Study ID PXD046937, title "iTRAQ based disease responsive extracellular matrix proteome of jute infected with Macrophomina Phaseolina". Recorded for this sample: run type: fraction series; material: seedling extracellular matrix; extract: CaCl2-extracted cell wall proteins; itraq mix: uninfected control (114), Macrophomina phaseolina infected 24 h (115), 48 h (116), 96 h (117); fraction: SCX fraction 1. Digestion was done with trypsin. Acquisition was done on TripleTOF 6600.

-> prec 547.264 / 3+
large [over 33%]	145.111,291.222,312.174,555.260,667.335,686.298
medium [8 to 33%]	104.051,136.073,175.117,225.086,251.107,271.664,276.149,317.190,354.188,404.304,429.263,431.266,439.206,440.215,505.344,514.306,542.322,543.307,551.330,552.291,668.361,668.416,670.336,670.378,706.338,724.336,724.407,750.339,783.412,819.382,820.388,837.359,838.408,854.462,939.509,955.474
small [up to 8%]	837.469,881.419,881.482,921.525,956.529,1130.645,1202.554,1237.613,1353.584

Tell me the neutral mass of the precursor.
Result 1638.770 Da; calc: (m/z − 1.00728) × 3.

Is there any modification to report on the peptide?
Yes, this peptide carries an iTRAQ 4-plex tag on the N-terminus.

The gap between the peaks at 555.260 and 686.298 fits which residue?
gap=131.038; residue=methionine (M); residue mass=131.040

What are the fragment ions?
mz,ion
104.05,Imm-M
136.07,Imm-Y
175.12,y1
276.15,b1
312.17,y2
439.21,b2
552.29,b3
555.26,y5
686.30,y6

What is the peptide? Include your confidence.
[iTRAQ4plex]-MYLDTSVMGADHR [firm]

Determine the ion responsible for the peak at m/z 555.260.
At m/z 555.260 the ion is y5, which denotes the last 5 residues (GADHR), charge 1+.

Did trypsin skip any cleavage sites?
No missed sites.

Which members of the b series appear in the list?
b1, b2 and b3.